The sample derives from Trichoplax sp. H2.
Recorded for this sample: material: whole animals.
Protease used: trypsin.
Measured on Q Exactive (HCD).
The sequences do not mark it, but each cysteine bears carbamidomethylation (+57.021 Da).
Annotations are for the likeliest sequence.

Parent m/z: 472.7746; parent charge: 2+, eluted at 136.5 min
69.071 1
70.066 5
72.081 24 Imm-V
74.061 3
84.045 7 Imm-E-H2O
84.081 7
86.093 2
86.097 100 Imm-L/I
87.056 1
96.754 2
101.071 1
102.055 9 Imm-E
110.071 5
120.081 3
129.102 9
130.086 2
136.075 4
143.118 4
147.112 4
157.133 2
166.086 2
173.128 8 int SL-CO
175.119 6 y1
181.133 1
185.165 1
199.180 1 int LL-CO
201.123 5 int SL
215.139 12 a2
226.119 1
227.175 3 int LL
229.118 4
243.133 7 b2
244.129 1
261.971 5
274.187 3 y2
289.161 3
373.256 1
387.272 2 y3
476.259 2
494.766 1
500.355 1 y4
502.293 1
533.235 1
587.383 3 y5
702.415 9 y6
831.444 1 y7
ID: IEDSLLVR - almost certain
Molecular formula: C41H73N11O14
Bond coverage: 7 of 7
Measured neutral mass: 943.535 Da